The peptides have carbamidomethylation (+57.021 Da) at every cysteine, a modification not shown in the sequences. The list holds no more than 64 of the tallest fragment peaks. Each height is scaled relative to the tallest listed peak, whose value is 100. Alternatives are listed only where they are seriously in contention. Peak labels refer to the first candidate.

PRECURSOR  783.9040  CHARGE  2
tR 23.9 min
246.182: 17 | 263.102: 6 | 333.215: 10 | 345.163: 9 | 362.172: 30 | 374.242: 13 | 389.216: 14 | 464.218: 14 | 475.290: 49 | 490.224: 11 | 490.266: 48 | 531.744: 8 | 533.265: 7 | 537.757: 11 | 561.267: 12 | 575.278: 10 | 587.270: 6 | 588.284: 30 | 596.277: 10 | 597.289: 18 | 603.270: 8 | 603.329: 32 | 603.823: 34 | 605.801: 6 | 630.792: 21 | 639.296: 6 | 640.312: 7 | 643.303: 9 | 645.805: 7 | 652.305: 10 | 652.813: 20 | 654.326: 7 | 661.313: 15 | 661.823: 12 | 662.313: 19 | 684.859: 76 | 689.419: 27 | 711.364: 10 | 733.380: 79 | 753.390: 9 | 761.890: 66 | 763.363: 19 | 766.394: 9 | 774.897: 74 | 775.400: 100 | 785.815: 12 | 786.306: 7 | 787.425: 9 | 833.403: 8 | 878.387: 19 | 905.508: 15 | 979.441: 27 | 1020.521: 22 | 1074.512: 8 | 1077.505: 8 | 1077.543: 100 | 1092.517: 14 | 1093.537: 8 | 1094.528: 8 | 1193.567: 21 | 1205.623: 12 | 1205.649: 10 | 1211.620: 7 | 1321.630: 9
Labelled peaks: 246.182 [y2]; 374.242 [y3]; 475.290 [y4]; 689.419 [y6]; 905.508 [y8]; 1020.521 [y9]; 1077.543 [y10]; 1205.649 [y11]; 603.329 [y11^2]; 684.859 [y12^2]; 733.380 [y13^2]; 362.172 [b3]; 490.266 [b4]; 662.313 [b6]; 763.363 [b7]; 878.387 [b8]; 979.441 [b9]; 490.224 [b9^2]; 1092.517 [b10]; 1193.567 [b11]; 597.289 [b11^2]; 1321.630 [b12]; 661.313 [b12^2]; 787.425 [y7-NH3]; 1074.512 [b10-H2O]; 537.757 [b10-H2O^2]; 588.284 [b11-H2O^2]; 652.305 [b12-H2O^2]; 652.813 [b12-NH3^2]; 774.897 [p-H2O^2]; 775.400 [p-NH3^2]; 389.216 [int. PYK]; 464.218 [int. YKGD]; 561.267 [int. PYKGD]
ID: TPYKGDTDTITQVK
Estimated probability: 99%
Modifications: none
Chemical formula: C68H111N17O25
Calculated monoisotopic mass: 1565.7937 Da
Intensity explained: 74%
Bond coverage: 12 of 13
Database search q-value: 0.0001
Precursor neutral mass: 1565.793 Da

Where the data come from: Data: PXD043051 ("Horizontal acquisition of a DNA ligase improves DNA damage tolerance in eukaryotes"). The material is from Adineta vaga. enzyme=trypsin. What were the spectra measured on? timsTOF Pro.